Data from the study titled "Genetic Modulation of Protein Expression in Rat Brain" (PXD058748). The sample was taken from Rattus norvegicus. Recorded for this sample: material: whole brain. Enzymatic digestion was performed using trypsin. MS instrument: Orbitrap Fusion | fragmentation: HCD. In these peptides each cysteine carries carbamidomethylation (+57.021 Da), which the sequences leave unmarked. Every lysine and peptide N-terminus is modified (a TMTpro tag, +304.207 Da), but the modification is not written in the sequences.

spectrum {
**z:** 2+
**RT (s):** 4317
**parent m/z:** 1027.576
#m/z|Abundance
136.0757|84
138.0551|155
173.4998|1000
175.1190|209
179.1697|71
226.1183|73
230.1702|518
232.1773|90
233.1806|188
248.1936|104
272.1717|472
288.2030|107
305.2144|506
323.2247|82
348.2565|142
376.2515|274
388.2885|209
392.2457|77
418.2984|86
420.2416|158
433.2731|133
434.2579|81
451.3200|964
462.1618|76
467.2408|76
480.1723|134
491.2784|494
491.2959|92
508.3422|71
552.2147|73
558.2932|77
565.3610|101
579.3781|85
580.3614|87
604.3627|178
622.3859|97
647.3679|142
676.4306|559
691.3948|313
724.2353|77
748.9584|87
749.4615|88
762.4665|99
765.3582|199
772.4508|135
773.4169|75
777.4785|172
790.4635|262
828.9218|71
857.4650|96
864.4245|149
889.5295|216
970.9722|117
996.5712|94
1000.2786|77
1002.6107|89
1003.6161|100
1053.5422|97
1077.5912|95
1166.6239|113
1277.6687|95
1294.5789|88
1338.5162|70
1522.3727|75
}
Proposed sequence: ADISVVICDTPQK [0.99]
Mods: only the fixed ones; Monoisotopic mass: 2053.1375 Da; Bond coverage: 11 of 12; Neutral mass: 2053.137 Da; Order taken from the database: C8-D9
Fragment assignments: 305.21: tag ion, 348.26: a1, 376.25: b1, 451.32: y1, 491.28: b2, 579.38: y2, 604.36: b3, 676.43: y3, 691.39: b4, 762.47: a5, 772.45: b5-H2O, 777.48: y4, 790.46: b5, 889.53: b6, 1002.61: b7, 1003.62: b7 13C, 1277.67: b9